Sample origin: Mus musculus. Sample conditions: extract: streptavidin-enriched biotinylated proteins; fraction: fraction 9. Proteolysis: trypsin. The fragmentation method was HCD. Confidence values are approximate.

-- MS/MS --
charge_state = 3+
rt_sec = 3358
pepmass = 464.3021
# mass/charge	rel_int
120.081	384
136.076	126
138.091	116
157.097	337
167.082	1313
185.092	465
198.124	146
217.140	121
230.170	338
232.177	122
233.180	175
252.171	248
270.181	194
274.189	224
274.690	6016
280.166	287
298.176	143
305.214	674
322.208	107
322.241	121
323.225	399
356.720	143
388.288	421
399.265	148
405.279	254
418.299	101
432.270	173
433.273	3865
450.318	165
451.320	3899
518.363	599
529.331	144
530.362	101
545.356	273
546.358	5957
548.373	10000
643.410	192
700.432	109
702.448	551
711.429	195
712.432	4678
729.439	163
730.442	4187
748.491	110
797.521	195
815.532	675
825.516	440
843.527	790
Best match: [TMTpro]-QLPSIPK[TMTpro] (prob. 99%)
Molecular formula: C52[13C]14H113N11[15N]4O16; Calculated mass: 1389.8841 Da; Matched intensity: 90%; Protein match: AKT-interacting protein (Aktip, Q64362); Residues: 39-45; Species: Mus musculus; Neutral mass: 1389.884 Da
Fragment annotation: 451.320 y(1), 548.373 y(2), 274.690 y(2)(2+), 748.491 y(4), 433.273 b(1), 546.358 b(2), 643.410 b(3), 730.442 b(4), 843.527 b(5), 530.362 y(2)-H2O, 529.331 b(2)-NH3, 712.432 b(4)-H2O, 825.516 b(5)-H2O, 405.279 a(1), 518.363 a(2), 702.448 a(4), 815.532 a(5), 157.097 internal PS-CO, 167.082 internal PS-H2O, 185.092 internal PS, 280.166 internal LPS-H2O, 298.176 internal LPS, 305.214 cleaved tag